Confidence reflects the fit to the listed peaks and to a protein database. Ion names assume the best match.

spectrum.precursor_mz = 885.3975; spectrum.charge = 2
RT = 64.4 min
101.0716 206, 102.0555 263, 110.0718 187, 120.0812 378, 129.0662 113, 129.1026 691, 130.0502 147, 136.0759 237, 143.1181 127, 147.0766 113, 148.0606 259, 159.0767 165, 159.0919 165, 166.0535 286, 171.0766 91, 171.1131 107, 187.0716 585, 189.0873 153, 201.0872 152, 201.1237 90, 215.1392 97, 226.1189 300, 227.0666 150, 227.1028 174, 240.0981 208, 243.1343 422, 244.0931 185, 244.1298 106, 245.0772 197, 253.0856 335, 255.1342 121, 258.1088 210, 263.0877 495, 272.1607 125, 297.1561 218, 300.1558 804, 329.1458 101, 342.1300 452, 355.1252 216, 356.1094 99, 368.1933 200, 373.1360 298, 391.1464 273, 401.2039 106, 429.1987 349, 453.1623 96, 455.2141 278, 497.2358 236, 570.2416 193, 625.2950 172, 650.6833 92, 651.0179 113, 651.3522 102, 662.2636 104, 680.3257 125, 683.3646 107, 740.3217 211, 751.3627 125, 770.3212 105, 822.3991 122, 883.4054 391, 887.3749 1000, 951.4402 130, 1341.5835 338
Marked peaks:
| m/z | ion |
|---|---|
| 148.0606 | y1 |
| 263.0877 | y2 |
| 391.1464 | y3 |
| 662.2636 | y6 |
| 887.3749 | y8 |
| 1341.5835 | y12 |
| 187.0716 | b2 |
| 300.1558 | b3 |
| 429.1987 | b4 |
| 770.3212 | b7 |
| 883.4054 | b8 |
| 130.0502 | y1-H2O |
| 245.0772 | y2-H2O |
| 373.1360 | y3-H2O |
| 159.0767 | a2 |
| 272.1607 | a3 |
| 401.2039 | a4 |
| 297.1561 | internal-PQA |
| 329.1458 | internal-AEQ |
| 342.1300 | internal-PED |
| 368.1933 | internal-PQAA |
| 455.2141 | internal-PEDL |
| 497.2358 | internal-PQAAE |
| 625.2950 | internal-PQAAEQ |
| 680.3257 | internal-PEDLPQ |
| 101.0716 | Imm-Q |
| 102.0555 | Imm-E |
ID: DALEPEDLPQAAEQDE
Match probability: 99%
Competing matches: n/a
Calculated monoisotopic mass: 1768.7639 Da; Precursor mass error: +9.3 ppm; Backbone bonds with an ion: 9 of 15; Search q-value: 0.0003; Protein match: Somatostatin (Sst, P60041); Species: Mus musculus; Residues whose order the peaks leave open: D1-A2, P5-D7, P9-Q10, A11-E13

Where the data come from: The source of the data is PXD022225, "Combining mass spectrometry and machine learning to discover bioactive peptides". Species of origin: Mus musculus. Recorded for this sample: material: brain; strain: C57BL/KS; genotype: Lepr db/+; health: lean control; time: age 15 weeks. The peptides were measured without protease digestion. Fragmentation by HCD.